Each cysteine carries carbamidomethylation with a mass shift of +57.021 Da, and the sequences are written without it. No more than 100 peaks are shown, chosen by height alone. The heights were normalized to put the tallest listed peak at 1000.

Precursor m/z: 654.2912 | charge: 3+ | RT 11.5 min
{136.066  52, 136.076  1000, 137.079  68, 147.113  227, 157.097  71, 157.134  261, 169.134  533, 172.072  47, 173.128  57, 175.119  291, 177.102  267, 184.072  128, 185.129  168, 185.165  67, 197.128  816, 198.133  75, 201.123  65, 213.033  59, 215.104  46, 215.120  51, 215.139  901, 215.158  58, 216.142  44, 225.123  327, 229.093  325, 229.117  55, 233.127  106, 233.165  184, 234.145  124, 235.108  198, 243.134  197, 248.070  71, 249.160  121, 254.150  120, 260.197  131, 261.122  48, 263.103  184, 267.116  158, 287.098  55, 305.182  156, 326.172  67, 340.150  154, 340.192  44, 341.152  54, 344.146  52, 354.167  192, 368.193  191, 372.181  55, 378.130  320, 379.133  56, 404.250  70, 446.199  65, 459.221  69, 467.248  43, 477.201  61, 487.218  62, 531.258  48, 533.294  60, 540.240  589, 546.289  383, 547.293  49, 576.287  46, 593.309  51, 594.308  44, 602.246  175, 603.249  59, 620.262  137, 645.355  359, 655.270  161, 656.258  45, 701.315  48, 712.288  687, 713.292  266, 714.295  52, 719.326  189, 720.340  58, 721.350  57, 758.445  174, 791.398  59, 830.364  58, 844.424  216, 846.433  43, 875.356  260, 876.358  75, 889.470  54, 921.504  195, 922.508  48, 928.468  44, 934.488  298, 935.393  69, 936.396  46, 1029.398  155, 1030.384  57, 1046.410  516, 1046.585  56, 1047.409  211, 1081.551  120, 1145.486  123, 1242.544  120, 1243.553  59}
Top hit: ELDFDVPVGNYGDSYDR (confidence 99%)
PTMs: none; Elemental formula: C86H121N21O32; Theoretical neutral mass: 1959.8487 Da; Precursor mass error: +1.6 ppm; Cleavages seen: 9 of 16; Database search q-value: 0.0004; Source protein: NADH-quinone oxidoreductase subunit D (nuoD, O25853); Location: 257-273; Order taken from the database: E1-L2, D3-D5, G9-N10, G12-D13, S14-D16
Assigned peaks: [(136.076, "Y immonium"), (215.139, "a2"), (712.288, "y6"), (540.240, "y4"), (1046.410, "y9"), (225.123, "b2-H2O"), (378.130, "int. DFD"), (175.119, "y1"), (713.292, "y6 13C"), (875.356, "y7"), (1047.409, "y9 13C"), (243.134, "b2"), (368.193, "int. PVGN"), (719.326, "b6"), (602.246, "b5-H2O"), (1029.398, "y9-NH3"), (340.150, "b3-H2O"), (620.262, "b5"), (1145.486, "y10"), (254.150, "int. PVG"), (1242.544, "y11"), (876.358, "y7 13C"), (459.221, "int. FDVP"), (137.079, "Y immonium 13C"), (487.218, "b4-H2O"), (477.201, "int. DFDV"), (1243.553, "y11 13C"), (603.249, "b5-H2O 13C"), (720.340, "b6 13C"), (1030.384, "y9-NH3 13C"), (379.133, "int. DFD 13C"), (341.152, "b3-H2O 13C"), (714.295, "y6 13C2"), (531.258, "int. PVGNY"), (701.315, "b6-H2O"), (216.142, "a2 13C")]

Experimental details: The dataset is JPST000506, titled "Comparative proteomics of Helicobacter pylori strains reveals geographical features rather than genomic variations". The sample: organism: Helicobacter pylori. The sample was digested using trypsin.